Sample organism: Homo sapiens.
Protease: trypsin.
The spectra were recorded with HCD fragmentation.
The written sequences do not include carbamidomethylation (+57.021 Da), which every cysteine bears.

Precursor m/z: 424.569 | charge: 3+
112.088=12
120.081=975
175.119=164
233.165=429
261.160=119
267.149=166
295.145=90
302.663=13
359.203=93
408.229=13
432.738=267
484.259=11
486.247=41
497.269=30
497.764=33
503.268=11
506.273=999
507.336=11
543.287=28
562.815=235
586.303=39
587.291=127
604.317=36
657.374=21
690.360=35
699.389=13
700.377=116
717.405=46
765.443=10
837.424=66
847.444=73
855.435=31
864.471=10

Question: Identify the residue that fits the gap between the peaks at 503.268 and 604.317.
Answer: The residue mass of threonine (T) is 101.048, which matches the gap of 101.049.

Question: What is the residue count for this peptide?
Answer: 10 amino acid residues.

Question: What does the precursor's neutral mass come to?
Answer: With 1.00728 as the proton mass, (m/z − 1.00728) × 3 = 1270.685 Da.

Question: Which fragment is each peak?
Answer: 175.119 y1 +R, 503.268 y4 +GRD, 604.317 y5 +T, 302.663 y5(2+), 717.405 y6 +L, 359.203 y6(2+), 864.471 y7 +F, 432.738 y7(2+), 506.273 y8(2+) +F, 562.815 y9(2+) +L, 261.160 b2 +FL, 408.229 b3 +F, 486.247 y4-NH3, 586.303 y5-H2O, 587.291 y5-NH3, 699.389 y6-H2O, 700.377 y6-NH3, 847.444 y7-NH3, 497.269 y8-H2O(2+), 497.764 y8-NH3(2+), 233.165 a2, 267.149 internal FF-CO, 295.145 internal FF, 112.088 Imm-R-NH3, 120.081 Imm-F

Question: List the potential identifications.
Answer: FLFFLTGRDR (prob. 0.99)